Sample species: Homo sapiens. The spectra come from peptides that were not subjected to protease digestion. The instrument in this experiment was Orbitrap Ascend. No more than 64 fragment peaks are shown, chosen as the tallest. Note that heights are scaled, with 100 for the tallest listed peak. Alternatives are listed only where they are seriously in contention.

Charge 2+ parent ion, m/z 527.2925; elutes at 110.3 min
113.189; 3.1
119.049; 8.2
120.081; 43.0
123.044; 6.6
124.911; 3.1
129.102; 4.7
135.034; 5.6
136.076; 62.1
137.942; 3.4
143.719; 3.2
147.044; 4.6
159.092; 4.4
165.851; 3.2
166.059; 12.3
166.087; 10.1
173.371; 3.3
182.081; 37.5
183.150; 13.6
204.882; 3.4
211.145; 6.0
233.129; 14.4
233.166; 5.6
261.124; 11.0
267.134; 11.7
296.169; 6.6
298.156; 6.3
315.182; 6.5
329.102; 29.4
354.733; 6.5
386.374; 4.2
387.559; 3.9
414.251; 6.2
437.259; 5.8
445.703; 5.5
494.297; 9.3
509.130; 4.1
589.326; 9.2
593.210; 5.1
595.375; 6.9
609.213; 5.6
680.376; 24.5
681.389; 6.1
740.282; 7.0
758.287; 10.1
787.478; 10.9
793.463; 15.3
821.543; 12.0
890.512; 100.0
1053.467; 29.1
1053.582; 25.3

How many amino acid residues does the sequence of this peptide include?
Length: 8 residues.

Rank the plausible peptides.
YPLWKVTF, probability 99%

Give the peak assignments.
imm F (120.081); imm Y (136.076); imm W (159.092); y(1) (166.087); internal PL-CO (183.150); internal PL (211.145); a(2) (233.129); b(2) (261.124); y(2) (267.134); internal WK (315.182); internal WKV (414.251); y(4) (494.297); y(5) (680.376); y(6) (793.463); y(7) (890.512); precursor (1053.582)

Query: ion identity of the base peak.
That's y(7) at m/z 890.512, in other words the last 7 residues (PLWKVTF), charge 1+.

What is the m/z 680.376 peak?
The peak at m/z 680.376 belongs to y(5), i.e. the last 5 residues (WKVTF), charge 1+.

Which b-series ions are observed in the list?
b2.

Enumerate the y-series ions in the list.
y1, y2, y4, y5, y6 and y7.